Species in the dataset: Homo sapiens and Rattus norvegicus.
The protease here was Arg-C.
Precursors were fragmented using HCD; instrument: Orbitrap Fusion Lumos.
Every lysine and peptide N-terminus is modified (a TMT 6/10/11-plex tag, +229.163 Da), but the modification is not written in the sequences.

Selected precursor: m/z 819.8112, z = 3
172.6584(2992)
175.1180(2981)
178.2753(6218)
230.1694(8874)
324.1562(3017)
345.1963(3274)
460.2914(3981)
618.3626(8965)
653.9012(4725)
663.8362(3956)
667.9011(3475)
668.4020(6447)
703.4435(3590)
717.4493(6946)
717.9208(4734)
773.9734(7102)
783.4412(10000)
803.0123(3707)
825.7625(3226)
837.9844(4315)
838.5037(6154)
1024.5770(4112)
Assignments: y1+ = 175.1180, y4+ = 460.2914, y7+ = 783.4412, y9+ = 1024.5770, b1+ = 345.1963, b7++ = 618.3626, b8++ = 667.9011, b10++ = 773.9734, b11++ = 837.9844, internal PPE = 324.1562, cleaved tag = 230.1694
Candidates:
* DTVKFGEVVLQPPELTAR (90%)
Monoisotopic mass: 2456.4045 Da | Precursor error: +3.0 ppm | Matched intensity: 53% | Species: Homo sapiens | Neutral mass: 2456.412 Da | Residues whose order the peaks leave open: T2-E7, P12-E14, L15-A17